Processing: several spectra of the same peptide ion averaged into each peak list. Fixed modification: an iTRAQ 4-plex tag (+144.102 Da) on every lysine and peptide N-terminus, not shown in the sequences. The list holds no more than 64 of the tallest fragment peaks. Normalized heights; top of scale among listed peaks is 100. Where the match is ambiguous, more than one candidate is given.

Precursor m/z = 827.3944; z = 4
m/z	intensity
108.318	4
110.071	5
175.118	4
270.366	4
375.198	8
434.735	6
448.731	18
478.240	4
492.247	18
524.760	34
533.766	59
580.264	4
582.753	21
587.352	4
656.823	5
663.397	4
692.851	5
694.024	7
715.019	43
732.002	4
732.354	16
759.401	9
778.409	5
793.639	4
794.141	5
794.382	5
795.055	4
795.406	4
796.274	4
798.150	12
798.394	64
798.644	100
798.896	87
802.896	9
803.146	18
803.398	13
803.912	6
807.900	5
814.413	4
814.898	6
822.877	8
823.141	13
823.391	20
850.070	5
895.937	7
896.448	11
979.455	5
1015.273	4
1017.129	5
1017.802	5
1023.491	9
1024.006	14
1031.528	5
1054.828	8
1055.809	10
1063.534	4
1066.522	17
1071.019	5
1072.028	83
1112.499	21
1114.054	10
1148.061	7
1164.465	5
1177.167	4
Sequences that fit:
#1 LSLEGDHST(+79.97)PPSAYGSVKPYTNFDAER [high, 85%]
#2 LSLEGDHS(+79.97)TPPSAYGSVKPYTNFDAER [very low, 10%]
Localization is not certain.
PTMs: phosphorylation on T9 | Share of listed intensity explained: 51% | Cleavages seen: 13 of 26 | Stretches of unproven order: S2-E4, G5-D6, P11-A13, G15-V17, P19-D24, A25-E26
Matched peaks for the leading candidate: 1072.028 is y18++; 533.766 is b9-H3PO4++; 715.019 is y18+++; 1112.499 is y9; 582.753 is b9++; 823.391 is prec-NH3++++ isotope; 448.731 is b7++; 492.247 is b8++; 803.146 is prec-H3PO4++++ isotope; 1066.522 is b9-H3PO4; 732.354 is b18+++; 1024.006 is y17++ isotope; 823.141 is prec-NH3++++; 803.398 is prec-H3PO4++++ 2nd isotope; 896.448 is b7; 1023.491 is y17++; 802.896 is prec-H3PO4++++; 759.401 is b6; 375.198 is y3; 822.877 is prec-H2O++++; 895.937 is y14++; 1017.129 is y26+++; 110.071 is imm. H; 692.851 is y10++; 850.070 is y21+++; 1063.534 is y18-NH3++; 814.413 is y13++; 587.352 is b4; 175.118 is y1

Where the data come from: The biological material was derived from Mus musculus. Precursor fragmentation: HCD.